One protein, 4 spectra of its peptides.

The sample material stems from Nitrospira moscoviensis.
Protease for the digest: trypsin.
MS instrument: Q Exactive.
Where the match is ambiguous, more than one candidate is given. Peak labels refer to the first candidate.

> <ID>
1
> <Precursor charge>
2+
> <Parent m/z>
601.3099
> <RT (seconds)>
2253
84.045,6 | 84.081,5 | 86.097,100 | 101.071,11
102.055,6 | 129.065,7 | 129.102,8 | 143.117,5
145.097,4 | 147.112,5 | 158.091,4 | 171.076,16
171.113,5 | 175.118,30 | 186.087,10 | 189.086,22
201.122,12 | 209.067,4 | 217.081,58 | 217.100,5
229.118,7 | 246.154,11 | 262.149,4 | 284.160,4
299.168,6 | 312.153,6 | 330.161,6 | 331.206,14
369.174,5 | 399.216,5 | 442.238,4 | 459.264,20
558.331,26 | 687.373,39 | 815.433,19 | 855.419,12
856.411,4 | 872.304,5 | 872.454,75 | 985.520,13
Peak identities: y1 175.118, y3 331.206, y4 459.264, y5 558.331, y6 687.373, y7 815.433, y8 872.454, b2 217.081, b3 330.161, y1-NH3 158.091, y4-NH3 442.238, y7-H2O++ 399.216, y8-NH3 855.419, b3-H2O 312.153, b4-H2O 369.174, a2 189.086, int(LG-CO) 143.117, int(LG) 171.113, int(GQ) 186.087, int(DL-CO) 201.122, int(DL) 229.118, int(LGQ) 299.168, immonium E-H2O 84.045, immonium L/I 86.097, immonium Q 101.071, immonium E 102.055
Likeliest peptide: TDLGQEVQGVR
Assignment confidence: secure
Could also be: none in contention

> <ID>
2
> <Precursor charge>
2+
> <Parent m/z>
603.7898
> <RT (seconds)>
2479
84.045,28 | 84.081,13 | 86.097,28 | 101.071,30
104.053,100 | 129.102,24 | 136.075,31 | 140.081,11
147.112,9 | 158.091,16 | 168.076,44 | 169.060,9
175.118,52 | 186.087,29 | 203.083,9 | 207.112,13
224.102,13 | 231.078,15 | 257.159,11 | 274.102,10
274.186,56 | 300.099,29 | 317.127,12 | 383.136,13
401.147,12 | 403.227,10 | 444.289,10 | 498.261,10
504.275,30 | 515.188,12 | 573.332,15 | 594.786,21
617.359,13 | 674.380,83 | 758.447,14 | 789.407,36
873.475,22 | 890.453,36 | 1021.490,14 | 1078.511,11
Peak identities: y1 175.118, y2 274.186, y3 403.227, y4 504.275, y5 617.359, y6 674.380, y7 789.407, y8 890.453, y9 1021.490, y10 1078.511, b2 186.087, b3 317.127, y2-NH3 257.159, b2-H2O 168.076, b2-NH3 169.060, b3-NH3 300.099, b4-NH3 401.147, b5-H2O 515.188, a1 101.071, a2 158.091, precursor-H2O++ 594.786, int(TDG) 274.102, immonium E-H2O 84.045, immonium L/I 86.097, immonium M 104.053
Likeliest peptide: QGMTDGLTEVR
Assignment confidence: secure
Could also be: none in contention

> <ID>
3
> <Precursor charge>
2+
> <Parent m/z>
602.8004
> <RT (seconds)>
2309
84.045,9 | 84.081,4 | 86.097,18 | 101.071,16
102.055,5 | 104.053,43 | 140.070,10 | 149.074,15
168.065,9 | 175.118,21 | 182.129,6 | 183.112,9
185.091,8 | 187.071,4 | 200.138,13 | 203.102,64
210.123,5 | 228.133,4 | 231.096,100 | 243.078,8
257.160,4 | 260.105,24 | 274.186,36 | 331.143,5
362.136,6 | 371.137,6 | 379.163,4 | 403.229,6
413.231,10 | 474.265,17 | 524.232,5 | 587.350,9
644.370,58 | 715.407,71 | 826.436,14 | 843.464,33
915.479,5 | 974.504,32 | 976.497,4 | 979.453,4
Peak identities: y1 175.118, y2 274.186, y3 403.229, y4 474.265, y5 587.350, y6 644.370, y7 715.407, y8 843.464, y9 974.504, b2 231.096, b3 362.136, y2-NH3 257.160, y8-NH3 826.436, y8-H2O++ 413.231, a2 203.102, int(MQ) 260.105, int(MQA) 331.143, immonium E-H2O 84.045, immonium L/I 86.097, immonium Q 101.071, immonium E 102.055, immonium M 104.053
Likeliest peptide: TEMQAGLAEVR
Assignment confidence: secure
Could also be: none in contention

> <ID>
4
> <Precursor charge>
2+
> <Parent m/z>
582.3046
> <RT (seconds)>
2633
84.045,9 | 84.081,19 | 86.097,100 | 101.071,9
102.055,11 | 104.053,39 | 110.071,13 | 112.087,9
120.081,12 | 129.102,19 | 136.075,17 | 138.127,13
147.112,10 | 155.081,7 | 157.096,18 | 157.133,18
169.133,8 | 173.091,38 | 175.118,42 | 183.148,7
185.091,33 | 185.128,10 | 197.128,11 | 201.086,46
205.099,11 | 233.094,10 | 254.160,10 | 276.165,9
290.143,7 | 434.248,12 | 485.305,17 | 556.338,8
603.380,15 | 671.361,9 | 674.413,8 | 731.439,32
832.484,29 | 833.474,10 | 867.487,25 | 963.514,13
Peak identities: y1 175.118, y5 603.380, y6 674.413, y7 731.439, y8 832.484, y9 963.514, b2 201.086, y4-NH3 485.305, a2 173.091, int(MT-CO) 205.099, int(MT) 233.094, immonium E-H2O 84.045, immonium L/I 86.097, immonium E 102.055, immonium M 104.053, immonium R-NH3 112.087
Likeliest peptide: AEMTGATLTLR
Assignment confidence: secure
Could also be: none in contention

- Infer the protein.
  Uncharacterized protein (NITMOv2_4420, A0A0K2GIM0).

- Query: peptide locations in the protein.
  AEMTGATLTLR (22-32), TEMQAGLAEVR (33-43), QGMTDGLTEVR (44-54), TDLGQEVQGVR (106-116).

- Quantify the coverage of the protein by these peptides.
  Coverage by residue: 44 of 250 (18%).